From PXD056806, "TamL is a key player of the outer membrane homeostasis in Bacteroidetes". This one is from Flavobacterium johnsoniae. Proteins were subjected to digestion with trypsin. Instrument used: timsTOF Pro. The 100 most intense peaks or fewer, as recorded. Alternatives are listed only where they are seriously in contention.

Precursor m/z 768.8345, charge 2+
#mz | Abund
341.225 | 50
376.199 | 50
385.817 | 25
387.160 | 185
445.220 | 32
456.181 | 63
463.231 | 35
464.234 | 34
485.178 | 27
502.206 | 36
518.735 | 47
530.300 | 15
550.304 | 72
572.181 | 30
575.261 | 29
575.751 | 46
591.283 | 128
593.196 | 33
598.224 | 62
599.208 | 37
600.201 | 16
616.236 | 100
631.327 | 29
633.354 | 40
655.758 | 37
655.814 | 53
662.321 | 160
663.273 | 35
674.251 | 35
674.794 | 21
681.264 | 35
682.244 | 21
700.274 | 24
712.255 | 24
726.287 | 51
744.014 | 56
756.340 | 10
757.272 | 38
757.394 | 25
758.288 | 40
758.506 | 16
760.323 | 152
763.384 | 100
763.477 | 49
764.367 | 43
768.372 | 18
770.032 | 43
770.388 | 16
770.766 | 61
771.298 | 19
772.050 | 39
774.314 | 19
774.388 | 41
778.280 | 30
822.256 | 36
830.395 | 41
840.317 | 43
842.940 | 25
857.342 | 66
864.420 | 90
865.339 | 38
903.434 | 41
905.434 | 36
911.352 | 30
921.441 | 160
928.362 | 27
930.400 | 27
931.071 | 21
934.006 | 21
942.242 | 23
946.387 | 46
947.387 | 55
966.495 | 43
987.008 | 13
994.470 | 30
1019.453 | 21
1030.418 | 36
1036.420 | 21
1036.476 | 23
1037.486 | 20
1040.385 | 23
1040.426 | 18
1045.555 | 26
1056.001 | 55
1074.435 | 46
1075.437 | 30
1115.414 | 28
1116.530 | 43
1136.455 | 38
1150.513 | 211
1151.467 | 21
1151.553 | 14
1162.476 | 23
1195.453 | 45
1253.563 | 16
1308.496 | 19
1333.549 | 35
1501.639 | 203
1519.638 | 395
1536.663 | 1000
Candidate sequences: {"GNNTNDGTTAQSSGGR": "confident, 99%"}
Chemical formula: C56H93N23O28
Mass error: -1.0 ppm
Cleavages seen: 9 of 15
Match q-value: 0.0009
Observed mass: 1535.654 Da
Cleavage: one end was not made by the enzyme
Order taken from the database: G1-T4, S13-R16
Peak labels: y4 376.199, b4 387.160, y5-18 445.220, y5 463.231, y11(2+) 518.735, y12(2+) 575.751, y6 591.283, b6-18 598.224, b6-17 599.208, b6 616.236, y7 662.321, y14-17(2+) 674.794, b8-17 757.272, parent-17(2+) 760.323, y8 763.384, b8 774.314, b9-18 857.342, y9 864.420, y10-18 903.434, y10 921.441, b10-18 928.362, b10 946.387, b10 isotope 947.387, y11-17 1019.453, y11 1036.476, y11 isotope 1037.486, b11 1074.435, b11 isotope 1075.437, y12 1150.513, parent 1536.663